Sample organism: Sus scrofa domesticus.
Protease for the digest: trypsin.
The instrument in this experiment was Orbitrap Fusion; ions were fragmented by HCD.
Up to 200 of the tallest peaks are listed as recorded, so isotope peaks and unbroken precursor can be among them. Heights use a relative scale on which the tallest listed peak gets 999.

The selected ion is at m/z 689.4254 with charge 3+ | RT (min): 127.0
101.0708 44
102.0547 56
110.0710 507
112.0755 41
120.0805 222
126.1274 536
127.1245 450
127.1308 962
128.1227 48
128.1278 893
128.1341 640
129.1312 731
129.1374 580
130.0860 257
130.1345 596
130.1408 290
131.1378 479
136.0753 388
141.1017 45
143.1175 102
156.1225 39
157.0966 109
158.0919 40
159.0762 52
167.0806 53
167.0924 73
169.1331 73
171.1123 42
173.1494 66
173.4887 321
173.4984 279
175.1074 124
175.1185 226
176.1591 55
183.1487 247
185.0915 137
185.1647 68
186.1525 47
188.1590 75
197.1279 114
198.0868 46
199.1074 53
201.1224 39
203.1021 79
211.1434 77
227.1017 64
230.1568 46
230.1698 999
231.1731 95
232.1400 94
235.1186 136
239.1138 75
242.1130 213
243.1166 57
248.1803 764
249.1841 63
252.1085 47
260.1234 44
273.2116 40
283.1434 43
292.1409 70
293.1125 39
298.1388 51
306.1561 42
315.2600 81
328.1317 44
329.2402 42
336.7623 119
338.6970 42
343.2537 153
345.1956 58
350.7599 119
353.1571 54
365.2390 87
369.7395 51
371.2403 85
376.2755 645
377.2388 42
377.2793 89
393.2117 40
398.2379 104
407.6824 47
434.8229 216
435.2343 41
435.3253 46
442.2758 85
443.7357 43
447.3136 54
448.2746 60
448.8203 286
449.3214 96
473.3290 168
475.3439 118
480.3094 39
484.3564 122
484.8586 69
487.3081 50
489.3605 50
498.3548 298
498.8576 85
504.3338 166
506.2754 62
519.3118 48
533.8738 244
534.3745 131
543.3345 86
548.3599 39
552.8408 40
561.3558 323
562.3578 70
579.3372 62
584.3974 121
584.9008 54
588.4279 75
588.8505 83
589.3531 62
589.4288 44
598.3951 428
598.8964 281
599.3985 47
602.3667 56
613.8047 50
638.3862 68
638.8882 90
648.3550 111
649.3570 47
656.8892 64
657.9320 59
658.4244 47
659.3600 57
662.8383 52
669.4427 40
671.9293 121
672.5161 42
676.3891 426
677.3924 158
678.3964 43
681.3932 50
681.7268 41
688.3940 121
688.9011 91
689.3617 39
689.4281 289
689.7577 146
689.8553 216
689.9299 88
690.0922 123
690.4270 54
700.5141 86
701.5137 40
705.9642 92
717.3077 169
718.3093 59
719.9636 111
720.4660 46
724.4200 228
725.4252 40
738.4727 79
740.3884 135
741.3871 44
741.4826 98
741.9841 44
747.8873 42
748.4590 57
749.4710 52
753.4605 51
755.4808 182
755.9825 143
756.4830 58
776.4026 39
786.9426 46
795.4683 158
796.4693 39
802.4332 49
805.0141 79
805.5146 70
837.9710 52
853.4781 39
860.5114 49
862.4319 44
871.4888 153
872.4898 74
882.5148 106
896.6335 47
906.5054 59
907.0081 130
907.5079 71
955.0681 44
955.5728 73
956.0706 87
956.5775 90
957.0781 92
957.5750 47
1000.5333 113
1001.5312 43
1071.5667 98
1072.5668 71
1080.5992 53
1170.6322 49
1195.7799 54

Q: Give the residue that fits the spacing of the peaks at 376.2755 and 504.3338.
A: Between the peaks lies a gap of 128.0583, matching glutamine (Q), for which the residue mass is 128.0586.

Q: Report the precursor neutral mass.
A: Take the m/z, subtract 1.00728, multiply what remains by 3, and you get 2065.254 Da.

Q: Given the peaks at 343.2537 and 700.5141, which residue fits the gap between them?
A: Gap 357.2604: lysine (K) with a TMT 6/10/11-plex tag, residue mass 357.2579.

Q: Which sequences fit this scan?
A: (+229.16)-LK(+229.16)PVVAEFYGQK(+229.16)
Reliability: near certain, 99%
Close rivals: none

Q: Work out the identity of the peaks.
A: 101.0708 is Imm-Q, 102.0547 is Imm-E, 120.0805 is Imm-F, 126.1274 is tag reporter, 127.1245 is tag reporter, 127.1308 is tag reporter, 128.1227 is tag reporter, 128.1278 is tag reporter, 128.1341 is tag reporter, 129.1312 is tag reporter, 129.1374 is tag reporter, 130.1345 is tag reporter, 130.1408 is tag reporter, 131.1378 is tag reporter, 136.0753 is Imm-Y, 230.1698 is cleaved tag, 231.1731 is cleaved tag M+1, 315.2600 is a1+, 343.2537 is b1+, 350.7599 is b2++, 376.2755 is y1+, 377.2793 is y1+ M+1, 448.8203 is b4++, 449.3214 is b4++ M+1, 487.3081 is y2-NH3+, 498.3548 is b5++, 498.8576 is b5++ M+1, 504.3338 is y2+, 533.8738 is b6++, 534.3745 is b6++ M+1, 561.3558 is y3+, 562.3578 is y3+ M+1, 598.3951 is b7++, 598.8964 is b7++ M+1, 599.3985 is b7++ M+2, 671.9293 is b8++, 672.5161 is a2+, 689.4281 is p+++, 689.7577 is p+++ M+1, 690.0922 is p+++ M+2, 690.4270 is p+++ M+3, 700.5141 is b2+, 701.5137 is b2+ M+1, 724.4200 is y4+, 725.4252 is y4+ M+1, 753.4605 is b9++, 871.4888 is y5+, 872.4898 is y5+ M+1, 896.6335 is b4+, 1000.5333 is y6+, 1001.5312 is y6+ M+1, 1071.5667 is y7+, 1072.5668 is y7+ M+1, 1170.6322 is y8+, 1195.7799 is b7+

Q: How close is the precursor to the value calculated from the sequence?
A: Against the calculated m/z of 689.4254, the error is 0.0 ppm.

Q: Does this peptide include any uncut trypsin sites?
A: Zero missed sites.

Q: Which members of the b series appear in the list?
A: b1, b2, b4, b5, b6, b7, b8 and b9.